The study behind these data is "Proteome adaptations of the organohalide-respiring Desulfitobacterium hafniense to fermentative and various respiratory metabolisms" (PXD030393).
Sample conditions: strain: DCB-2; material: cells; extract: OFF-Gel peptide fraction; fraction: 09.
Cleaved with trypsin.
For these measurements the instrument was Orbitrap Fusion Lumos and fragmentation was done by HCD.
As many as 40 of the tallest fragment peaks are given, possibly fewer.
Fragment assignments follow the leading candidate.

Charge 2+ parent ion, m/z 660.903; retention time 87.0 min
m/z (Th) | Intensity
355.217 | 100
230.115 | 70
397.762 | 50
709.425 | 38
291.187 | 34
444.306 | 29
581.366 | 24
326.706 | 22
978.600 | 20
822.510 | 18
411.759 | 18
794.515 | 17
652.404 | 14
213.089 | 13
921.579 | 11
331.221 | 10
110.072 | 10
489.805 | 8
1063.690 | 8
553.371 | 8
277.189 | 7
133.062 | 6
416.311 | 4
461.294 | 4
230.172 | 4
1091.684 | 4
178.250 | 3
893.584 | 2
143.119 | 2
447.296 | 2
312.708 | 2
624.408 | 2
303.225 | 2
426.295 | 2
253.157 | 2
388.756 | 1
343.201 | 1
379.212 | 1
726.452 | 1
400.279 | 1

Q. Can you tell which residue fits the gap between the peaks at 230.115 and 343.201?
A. The separation is 113.086, consistent with leucine or isoleucine (L/I) at residue mass 113.084.

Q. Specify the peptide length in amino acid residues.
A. The peptide has 11 residues.

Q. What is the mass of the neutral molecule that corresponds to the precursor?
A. 1319.791 Da, which is the difference m/z − 1.00728 multiplied by 2.

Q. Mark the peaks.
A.
y1	133.062
y2	230.115
y3	343.201
b1	331.221
b2	444.306
b3	581.366
b4	652.404
b5	709.425
b5++	355.217
b6	822.510
b6++	411.759
b7	921.579
b7++	461.294
b8	978.600
b8++	489.805
b9	1091.684
y2-NH3	213.089
b2-H2O	426.295
a1	303.225
a2	416.311
a3	553.371
a4	624.408
a6	794.515
a7	893.584
a9	1063.690
LHAG internal	379.212
imm(H)	110.072
whole tag	230.172

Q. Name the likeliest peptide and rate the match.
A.
1. (+229.16)-TLHAGIVGLPN 0.99

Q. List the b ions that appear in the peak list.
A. b1, b2, b3, b4, b5, b6, b7, b8 and b9.

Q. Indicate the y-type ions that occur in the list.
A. y1, y2 and y3.

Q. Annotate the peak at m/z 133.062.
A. The ion observed at m/z 133.062 is y1. It represents the last residue (N), charge 1+.